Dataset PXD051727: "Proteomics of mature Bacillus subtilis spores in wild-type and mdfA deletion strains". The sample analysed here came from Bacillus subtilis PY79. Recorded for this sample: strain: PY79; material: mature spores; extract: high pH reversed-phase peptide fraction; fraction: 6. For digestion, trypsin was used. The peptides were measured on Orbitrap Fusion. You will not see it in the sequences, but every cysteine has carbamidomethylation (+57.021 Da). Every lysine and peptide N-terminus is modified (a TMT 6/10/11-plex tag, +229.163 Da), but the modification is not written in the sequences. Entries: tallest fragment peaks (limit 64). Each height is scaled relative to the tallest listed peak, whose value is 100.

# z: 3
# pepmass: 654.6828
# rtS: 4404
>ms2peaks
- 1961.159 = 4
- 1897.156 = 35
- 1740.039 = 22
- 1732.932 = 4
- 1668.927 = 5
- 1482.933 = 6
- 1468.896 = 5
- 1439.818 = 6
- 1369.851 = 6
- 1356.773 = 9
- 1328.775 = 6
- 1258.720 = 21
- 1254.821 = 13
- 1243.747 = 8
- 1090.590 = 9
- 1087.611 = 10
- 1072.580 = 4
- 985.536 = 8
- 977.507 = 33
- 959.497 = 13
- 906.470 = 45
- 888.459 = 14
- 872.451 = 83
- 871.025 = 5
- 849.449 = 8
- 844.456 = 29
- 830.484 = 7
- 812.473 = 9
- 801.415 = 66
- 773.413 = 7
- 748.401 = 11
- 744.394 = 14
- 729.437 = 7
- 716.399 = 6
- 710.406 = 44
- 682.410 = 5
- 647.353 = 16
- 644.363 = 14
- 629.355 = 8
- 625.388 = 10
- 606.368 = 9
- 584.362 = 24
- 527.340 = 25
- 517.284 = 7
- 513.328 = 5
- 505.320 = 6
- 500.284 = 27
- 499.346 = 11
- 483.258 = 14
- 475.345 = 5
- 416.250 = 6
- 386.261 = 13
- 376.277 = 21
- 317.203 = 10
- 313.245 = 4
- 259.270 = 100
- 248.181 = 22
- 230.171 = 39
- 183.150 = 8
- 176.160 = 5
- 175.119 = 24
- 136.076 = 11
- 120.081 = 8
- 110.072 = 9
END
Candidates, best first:
  SPLGCGALAGTTFPIDR: 99%
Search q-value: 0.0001
From protein: Argininosuccinate lyase (argH, O34858)
Residues: 193-209
Observed mass: 1961.027 Da
Explained peaks: y1+ (175.119) | y4+ (500.284) | y5+ (647.353) | y6+ (748.401) | y7+ (849.449) | y8+ (906.470) | y9+ (977.507) | y10+ (1090.590) | b1+ (317.203) | b3+ (527.340) | b4+ (584.362) | b5+ (744.394) | b6+ (801.415) | b7+ (872.451) | b8+ (985.536) | y4-NH3+ (483.258) | y8-H2O+ (888.459) | y9-H2O+ (959.497) | y10-H2O+ (1072.580) | a2+ (386.261) | a3+ (499.346) | a5+ (716.399) | a7+ (844.456) | immonium F (120.081) | cleaved tag (230.171)